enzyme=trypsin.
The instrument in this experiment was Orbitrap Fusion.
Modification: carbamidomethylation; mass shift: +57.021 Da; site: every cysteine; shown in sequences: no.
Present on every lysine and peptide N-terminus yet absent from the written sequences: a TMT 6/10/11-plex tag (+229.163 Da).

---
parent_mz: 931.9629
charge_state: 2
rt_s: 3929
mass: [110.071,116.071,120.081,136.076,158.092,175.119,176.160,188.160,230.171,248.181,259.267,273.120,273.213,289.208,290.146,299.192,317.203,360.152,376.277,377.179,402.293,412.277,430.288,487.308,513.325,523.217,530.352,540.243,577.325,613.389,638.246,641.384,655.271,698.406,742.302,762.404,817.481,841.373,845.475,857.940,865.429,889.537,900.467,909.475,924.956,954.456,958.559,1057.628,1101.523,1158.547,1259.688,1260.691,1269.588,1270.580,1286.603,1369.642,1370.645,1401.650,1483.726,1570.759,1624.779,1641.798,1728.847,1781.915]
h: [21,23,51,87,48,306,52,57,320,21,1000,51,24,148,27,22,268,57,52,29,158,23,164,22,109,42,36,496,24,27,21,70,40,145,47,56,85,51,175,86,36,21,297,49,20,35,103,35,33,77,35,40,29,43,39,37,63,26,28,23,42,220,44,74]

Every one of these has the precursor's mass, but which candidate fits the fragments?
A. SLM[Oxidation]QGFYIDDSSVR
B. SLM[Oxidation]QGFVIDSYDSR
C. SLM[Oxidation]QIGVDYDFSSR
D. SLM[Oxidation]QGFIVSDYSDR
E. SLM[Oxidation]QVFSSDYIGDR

D, sequence SLM[Oxidation]QGFIVSDYSDR.

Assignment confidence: 99%
Assignments:
* 540.24 = y4
* 230.17 = tag ion
* 175.12 = y1
* 317.20 = b1
* 845.48 = b6-64
* 430.29 = b2
* 402.29 = a2
* 289.21 = a1
* 698.41 = b5-64
* 513.33 = b3-64
* 958.56 = b7-64
* 136.08 = imm(Y)
* 1158.55 = y10
* 641.38 = b4-64
* 360.15 = y3-17
* 762.40 = b5
* 120.08 = imm(F)
* 273.12 = y2-17
* 841.37 = y7
* 909.48 = b6
* 158.09 = y1-17
* 742.30 = y6
* 523.22 = y4-17
* 1260.69 = b10-64 isotope
* 655.27 = y5
* 1286.60 = y11
* 1369.64 = y12-64
* 954.46 = y8
* 1259.69 = b10-64
* 1057.63 = b8-64
* 1101.52 = y9
* 1269.59 = y11-17
* 377.18 = y3
* 290.15 = y2
* 577.33 = b3
* 412.28 = b2-18
* 638.25 = y5-17